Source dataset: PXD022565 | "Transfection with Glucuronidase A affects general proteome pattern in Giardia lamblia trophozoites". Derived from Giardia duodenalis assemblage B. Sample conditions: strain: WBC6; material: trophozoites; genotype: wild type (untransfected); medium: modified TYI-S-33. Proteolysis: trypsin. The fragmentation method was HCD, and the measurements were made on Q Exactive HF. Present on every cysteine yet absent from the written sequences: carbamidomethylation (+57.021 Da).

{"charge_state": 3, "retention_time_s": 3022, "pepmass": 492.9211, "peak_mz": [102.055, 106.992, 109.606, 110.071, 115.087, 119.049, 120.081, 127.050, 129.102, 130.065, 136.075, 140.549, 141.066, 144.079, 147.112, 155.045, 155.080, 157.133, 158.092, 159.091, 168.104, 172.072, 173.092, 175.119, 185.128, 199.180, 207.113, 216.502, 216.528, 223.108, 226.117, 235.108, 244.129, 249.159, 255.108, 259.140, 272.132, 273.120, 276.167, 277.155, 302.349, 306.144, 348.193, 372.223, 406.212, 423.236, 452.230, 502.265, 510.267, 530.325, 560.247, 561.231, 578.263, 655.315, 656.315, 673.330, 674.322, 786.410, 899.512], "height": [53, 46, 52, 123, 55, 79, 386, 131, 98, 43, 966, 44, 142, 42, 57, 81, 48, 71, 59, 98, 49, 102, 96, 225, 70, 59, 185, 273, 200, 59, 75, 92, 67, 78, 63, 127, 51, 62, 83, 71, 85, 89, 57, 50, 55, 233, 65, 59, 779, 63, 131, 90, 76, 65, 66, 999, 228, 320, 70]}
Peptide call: GNTAAYLLYSFTR
Probability: 99%
Alternatives: nothing close
Precursor mass error: +0.4 ppm
Explained intensity: 72%
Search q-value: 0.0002
Source protein: arginine--tRNA ligase (QR46_1560, A0A132NWJ0)
Position in protein: 505-517
Protein's organism: Giardia duodenalis
Measured neutral mass: 1475.741 Da
Order not shown by the fragments: G1-N2, A4-Y6
Identified fragments: 120.081: immonium F, 136.075: immonium Y, 144.079: a2, 155.045: b2-17, 155.080: internal-TA-18, 158.092: y1-17, 172.072: b2, 173.092: internal-TA, 175.119: y1, 207.113: internal-AY-28, 226.117: internal-TAA-18, 235.108: internal-AY, 244.129: internal-TAA, 249.159: internal-YL-28, 255.108: b3-18, 259.140: y2-17, 273.120: b3, 276.167: y2, 277.155: internal-YL, 306.144: internal-AAY, 348.193: internal-AYL, 406.212: y3-17, 423.236: y3, 510.267: y4, 560.247: b6-18, 561.231: b6-17, 578.263: b6, 655.315: y5-18, 673.330: y5, 674.322: b7-17, 786.410: y6